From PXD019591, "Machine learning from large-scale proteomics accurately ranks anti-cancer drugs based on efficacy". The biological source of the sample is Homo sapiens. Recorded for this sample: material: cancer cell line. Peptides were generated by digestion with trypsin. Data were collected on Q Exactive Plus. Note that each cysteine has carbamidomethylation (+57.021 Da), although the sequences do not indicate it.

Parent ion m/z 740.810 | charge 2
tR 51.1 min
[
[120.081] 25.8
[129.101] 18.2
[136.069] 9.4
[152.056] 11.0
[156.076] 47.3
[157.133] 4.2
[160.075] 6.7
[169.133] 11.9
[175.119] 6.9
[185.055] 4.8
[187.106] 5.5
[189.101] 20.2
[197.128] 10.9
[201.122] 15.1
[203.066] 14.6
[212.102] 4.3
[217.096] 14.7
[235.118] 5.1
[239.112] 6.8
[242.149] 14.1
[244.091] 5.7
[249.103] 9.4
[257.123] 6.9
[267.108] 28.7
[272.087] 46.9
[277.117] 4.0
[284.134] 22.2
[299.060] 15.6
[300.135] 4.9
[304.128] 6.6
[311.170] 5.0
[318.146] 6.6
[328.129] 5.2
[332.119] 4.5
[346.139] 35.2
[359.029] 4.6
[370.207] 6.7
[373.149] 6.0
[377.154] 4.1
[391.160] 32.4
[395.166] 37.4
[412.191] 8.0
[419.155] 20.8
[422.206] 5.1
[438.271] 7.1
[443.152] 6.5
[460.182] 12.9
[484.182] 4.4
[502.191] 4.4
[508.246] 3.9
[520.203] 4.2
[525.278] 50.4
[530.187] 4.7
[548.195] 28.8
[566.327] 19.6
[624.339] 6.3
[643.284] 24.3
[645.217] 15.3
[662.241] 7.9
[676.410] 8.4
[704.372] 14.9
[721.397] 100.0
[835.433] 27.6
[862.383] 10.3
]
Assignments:
156.076 y1 +H
284.134 y2 +Q
412.191 y3 +Q
525.278 y4 +L
624.339 y5 +V
721.397 y6 +P
835.433 y7 +N
203.066 b2 +SD
267.108 y2-NH3
395.166 y3-NH3
508.246 y4-NH3
704.372 y6-NH3
185.055 b2-H2O
272.087 b3-H3PO4
419.155 b4-H3PO4
548.195 b5-H3PO4
662.241 b6-H3PO4
169.133 internal PV-CO
197.128 internal PV
212.102 internal NP
242.149 internal LQ
244.091 internal EN
257.123 internal QQ
277.117 internal FE
311.170 internal NPV
370.207 internal LQQ
373.149 internal FEN-H2O
391.160 internal FEN
438.271 internal PVLQ
566.327 internal PVLQQ
120.081 imm(F)
Possible peptides:
1. SDS[+79.9663]FENPVLQQH, probability 95%
2. S[+79.9663]DSFENPVLQQH, probability 5%
Modifications: phosphorylation on S3; Elemental formula: C60H90N17O25P; Explained intensity: 66%; Bond coverage: 8 of 11; Protein: X-ray repair cross-complementing protein 6 (XRCC6, P12956); Neutral mass: 1479.605 Da; Order not fixed by the main ion series: S1-D2, S3-E5